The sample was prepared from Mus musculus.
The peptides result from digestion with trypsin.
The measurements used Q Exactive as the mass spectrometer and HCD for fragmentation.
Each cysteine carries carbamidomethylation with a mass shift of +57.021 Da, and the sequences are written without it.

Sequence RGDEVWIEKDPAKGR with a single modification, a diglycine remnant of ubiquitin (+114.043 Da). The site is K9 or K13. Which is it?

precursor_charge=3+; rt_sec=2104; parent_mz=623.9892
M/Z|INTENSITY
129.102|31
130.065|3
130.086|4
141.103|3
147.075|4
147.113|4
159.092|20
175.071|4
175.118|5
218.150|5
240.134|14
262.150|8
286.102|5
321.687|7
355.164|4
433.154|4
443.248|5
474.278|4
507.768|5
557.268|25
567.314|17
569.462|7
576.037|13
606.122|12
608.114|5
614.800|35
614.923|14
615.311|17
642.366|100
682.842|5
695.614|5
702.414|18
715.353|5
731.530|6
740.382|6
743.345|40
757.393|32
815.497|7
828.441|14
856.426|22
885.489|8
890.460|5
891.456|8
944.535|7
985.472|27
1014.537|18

It is on K13, making the peptide RGDEVWIEKDPAK(+114.04)GR. Ion(s) b10++ at 614.800, y5 at 642.366 and y6 at 757.393: match for K13, no match for K9.

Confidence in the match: firm
Identified fragments:
- imm(W), 159.09
- y1, 175.12
- y5++, 321.69
- y7++, 443.25
- y3, 474.28
- y8++, 507.77
- b5, 557.27
- b10++, 614.80
- y5, 642.37
- a6, 715.35
- b6, 743.35
- y6, 757.39
- b7, 856.43
- y7, 885.49
- b8, 985.47
- y8, 1014.54